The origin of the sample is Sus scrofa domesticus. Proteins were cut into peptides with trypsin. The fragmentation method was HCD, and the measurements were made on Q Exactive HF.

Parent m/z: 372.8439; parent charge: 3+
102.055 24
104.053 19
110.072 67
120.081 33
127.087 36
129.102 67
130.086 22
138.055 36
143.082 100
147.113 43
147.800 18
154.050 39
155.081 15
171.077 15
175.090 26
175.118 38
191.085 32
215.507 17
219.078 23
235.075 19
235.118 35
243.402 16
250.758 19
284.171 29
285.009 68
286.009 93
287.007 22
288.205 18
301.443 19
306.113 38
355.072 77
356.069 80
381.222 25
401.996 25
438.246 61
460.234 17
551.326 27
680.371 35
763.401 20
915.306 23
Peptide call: SM[+15.9949]AMELGPHK, leaning, 80% or SMAM[+15.9949]ELGPHK, doubtful, 20%
Assigned peaks, taking the likeliest candidate: [(110.072, "imm. H"), (129.102, "y1-H2O+"), (438.246, "y4+"), (147.113, "y1+"), (306.113, "b3+"), (680.371, "y6+"), (284.171, "y2+"), (551.326, "y5+"), (381.222, "y3+"), (102.055, "imm. E"), (130.086, "y1-NH3+"), (235.075, "b2+"), (104.053, "imm. M"), (171.077, "b2-CH4SO+")]